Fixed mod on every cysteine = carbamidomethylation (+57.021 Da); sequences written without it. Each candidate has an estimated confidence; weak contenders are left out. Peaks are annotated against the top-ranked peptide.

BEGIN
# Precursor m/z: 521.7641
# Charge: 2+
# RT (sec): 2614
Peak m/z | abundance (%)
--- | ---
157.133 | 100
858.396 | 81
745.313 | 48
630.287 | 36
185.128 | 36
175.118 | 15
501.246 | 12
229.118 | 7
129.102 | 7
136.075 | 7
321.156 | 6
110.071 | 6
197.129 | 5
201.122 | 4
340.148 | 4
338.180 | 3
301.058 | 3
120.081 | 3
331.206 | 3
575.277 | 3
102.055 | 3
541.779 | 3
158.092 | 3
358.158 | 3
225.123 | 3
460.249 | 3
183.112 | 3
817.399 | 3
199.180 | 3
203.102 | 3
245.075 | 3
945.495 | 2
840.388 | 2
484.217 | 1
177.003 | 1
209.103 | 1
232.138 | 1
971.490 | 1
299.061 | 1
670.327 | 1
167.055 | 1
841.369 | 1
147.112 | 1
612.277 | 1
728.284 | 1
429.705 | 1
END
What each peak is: {"y1 +R": 175.118, "y2 +Y": 338.180, "y3 +Y": 501.246, "y4 +E": 630.287, "y5 +D": 745.313, "y6 +L": 858.396, "y6²⁺": 429.705, "b2 +AI": 185.128, "y1-NH3": 158.092, "y2-NH3": 321.156, "y3-NH3": 484.217, "y4-H2O": 612.277, "y5-NH3": 728.284, "y6-H2O": 840.388, "y6-NH3": 841.369, "a2": 157.133, "internal-LD-CO": 201.122, "internal-LD": 229.118, "internal-DE": 245.075, "internal-LDE-H2O": 340.148, "internal-LDE": 358.158, "immonium E": 102.055, "immonium Y": 136.075}
Peptide matches:
1) AILDEYYR | 99%
Modified residues: none; Chemical formula: C48H71N11O15; Calculated mass: 1041.5131 Da; Precursor mass error: +0.5 ppm; Intensity explained: 86%; Order not fixed by the main ion series: A1-I2

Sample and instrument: The specimen is from Homo sapiens. Recorded for this sample: material: ejaculated spermatozoa. The peptides result from digestion with trypsin. Dissociation method: HCD.